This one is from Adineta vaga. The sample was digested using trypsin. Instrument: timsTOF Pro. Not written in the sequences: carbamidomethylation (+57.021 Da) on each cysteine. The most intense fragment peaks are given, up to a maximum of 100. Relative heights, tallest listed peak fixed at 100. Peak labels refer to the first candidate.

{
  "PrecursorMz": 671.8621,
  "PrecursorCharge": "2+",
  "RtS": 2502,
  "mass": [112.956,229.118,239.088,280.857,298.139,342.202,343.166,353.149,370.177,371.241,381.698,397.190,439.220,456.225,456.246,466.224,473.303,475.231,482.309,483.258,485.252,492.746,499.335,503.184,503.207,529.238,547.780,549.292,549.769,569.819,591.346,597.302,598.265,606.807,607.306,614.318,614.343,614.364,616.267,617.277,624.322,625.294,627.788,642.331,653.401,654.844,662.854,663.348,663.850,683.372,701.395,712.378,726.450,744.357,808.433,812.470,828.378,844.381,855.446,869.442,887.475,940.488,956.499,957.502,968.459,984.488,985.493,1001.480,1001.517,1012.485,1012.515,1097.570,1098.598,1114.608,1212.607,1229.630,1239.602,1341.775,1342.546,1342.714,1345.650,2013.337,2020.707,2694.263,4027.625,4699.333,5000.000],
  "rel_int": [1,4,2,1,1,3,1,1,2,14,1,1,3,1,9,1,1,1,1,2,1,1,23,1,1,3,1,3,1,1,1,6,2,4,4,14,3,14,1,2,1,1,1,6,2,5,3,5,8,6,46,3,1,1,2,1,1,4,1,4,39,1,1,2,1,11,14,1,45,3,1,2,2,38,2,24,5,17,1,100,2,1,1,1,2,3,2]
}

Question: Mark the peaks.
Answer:
371.241,y3
499.335,y4
614.364,y5
701.395,y6
887.475,y7
1001.517,y8
1114.608,y9
1229.630,y10
229.118,b2
342.202,b3
456.246,b4
642.331,b5
844.381,b7
482.309,y4-NH3
984.488,y8-NH3
492.746,y8-NH3++
1097.570,y9-NH3
549.292,y9-NH3++
1212.607,y10-NH3
606.807,y10-NH3++
439.220,b4-NH3
625.294,b5-NH3
662.854,precursor-H2O++
663.348,precursor-NH3++
1342.714,precursor
529.238,DINW internal
607.306,y10-NH3++ isotope
663.850,precursor-NH3++ isotope

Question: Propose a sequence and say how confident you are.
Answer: IDINWSDKPVR - 99%

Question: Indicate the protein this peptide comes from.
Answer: Uncharacterized protein (EDS130_LOCUS5540, A0A813TMM0, Adineta ricciae), residues 36 to 46 (other genes whose proteins hold it: 3).

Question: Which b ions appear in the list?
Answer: b2, b3, b4, b5 and b7.